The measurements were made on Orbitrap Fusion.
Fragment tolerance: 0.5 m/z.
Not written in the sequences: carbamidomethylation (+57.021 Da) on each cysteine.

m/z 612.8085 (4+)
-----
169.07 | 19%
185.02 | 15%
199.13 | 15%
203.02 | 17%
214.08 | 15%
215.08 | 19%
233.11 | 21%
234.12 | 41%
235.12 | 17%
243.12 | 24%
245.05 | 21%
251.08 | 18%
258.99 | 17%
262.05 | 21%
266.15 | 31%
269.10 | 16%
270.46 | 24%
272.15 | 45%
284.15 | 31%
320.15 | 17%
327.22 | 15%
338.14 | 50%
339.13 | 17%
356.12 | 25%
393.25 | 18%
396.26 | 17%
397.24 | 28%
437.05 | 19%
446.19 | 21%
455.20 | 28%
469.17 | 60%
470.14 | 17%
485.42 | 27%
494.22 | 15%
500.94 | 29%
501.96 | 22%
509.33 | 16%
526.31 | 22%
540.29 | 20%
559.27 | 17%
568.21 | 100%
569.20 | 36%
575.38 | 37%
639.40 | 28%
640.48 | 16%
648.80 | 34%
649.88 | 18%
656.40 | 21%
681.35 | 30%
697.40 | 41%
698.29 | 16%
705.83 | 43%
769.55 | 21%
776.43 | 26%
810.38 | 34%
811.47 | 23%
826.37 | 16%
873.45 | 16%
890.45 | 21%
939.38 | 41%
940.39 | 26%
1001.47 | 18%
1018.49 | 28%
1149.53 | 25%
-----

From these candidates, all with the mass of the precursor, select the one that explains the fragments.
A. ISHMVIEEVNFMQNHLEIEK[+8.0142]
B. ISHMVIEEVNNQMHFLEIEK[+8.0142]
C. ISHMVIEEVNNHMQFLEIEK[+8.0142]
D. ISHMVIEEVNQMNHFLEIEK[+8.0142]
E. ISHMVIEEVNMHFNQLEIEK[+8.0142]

A, peptide ISHMVIEEVNFMQNHLEIEK[+8.0142]. A count of matched b and y ions gives 24 for A, 18 for B, 17 for C, 18 for D and 16 for E.

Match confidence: almost certain
Assignments: 568.21: b(5)+ | 469.17: b(4)+ | 338.14: b(3)+ | 705.83: y(11)++ | 939.38: b(8)+ | 575.38: y(9)++ | 569.20: b(5)+ 13C | 648.80: y(10)++ | 810.38: b(7)+ | 266.15: y(2)-H2O+ | 284.15: y(2)+ | 681.35: b(6)+ | 1018.49: y(8)+ | 639.40: y(5)+ | 397.24: y(3)+ | 940.39: b(8)+ 13C | 776.43: y(6)+ | 1149.53: y(9)+ | 526.31: y(4)+ | 890.45: y(7)+ | 540.29: a(5)+ | 1001.47: y(8)-NH3+ | 320.15: b(3)-H2O+ or y(5)++ | 470.14: b(4)+ 13C | 873.45: y(7)-NH3+ | 199.13: y(3)++